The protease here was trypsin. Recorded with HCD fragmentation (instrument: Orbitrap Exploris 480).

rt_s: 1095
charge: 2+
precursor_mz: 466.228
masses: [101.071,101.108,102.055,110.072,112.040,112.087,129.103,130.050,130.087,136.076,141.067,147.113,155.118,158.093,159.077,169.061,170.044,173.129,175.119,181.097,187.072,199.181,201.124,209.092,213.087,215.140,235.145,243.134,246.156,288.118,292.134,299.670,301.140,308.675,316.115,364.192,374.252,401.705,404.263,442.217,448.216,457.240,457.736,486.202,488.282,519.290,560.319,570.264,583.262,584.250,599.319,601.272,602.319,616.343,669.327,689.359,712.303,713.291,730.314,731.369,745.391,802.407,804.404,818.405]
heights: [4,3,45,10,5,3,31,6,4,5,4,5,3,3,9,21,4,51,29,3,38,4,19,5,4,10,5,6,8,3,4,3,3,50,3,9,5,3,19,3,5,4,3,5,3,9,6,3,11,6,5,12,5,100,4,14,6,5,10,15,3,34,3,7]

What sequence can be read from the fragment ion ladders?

In neutral form, the 2+ precursor at m/z 466.228 has a mass of 930.441 Da.

y ions in order from the C-terminus, measured from water plus a proton (19.018):
y1 175.119: +156.101 = R
y3 404.263: +229.144 = a gap that fits K + T (order open)
y4 519.290: +115.027 = D
y5 616.343: +97.053 = P
y6 745.391: +129.048 = E
y7 802.407: +57.016 = G
From the last y ion to the whole peptide (MH+): 129.04 = perhaps E

Start at 1.007 (a proton) and follow the b series from the N-terminus:
b1 130.050: +129.043 = perhaps E
b2 187.072: +57.022 = G
b3 316.115: +129.043 = E

Putting the steps together: {129.043}GEPD{229.144}R. This is not a full sequence.

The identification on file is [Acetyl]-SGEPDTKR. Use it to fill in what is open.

[Acetyl]-S weighs 129.043, for the gap of 129.043.
TK weighs 229.143, for the gap of 229.144.
The whole peptide comes to 930.441 Da, against 930.441 measured.

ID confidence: confident, 99%
Peak assignments:
101.11: imm K
102.06: a1
112.09: imm R-17
130.05: b1
158.09: y1-17
159.08: a2
169.06: b2-18
175.12: y1
187.07: b2
213.09: internal-PD
288.12: a3
299.67: y5-18^2+
308.68: y5^2+
316.12: b3
364.19: y6-18^2+
401.71: y7^2+
404.26: y3
519.29: y4
599.32: y5-17
616.34: y5
745.39: y6
802.41: y7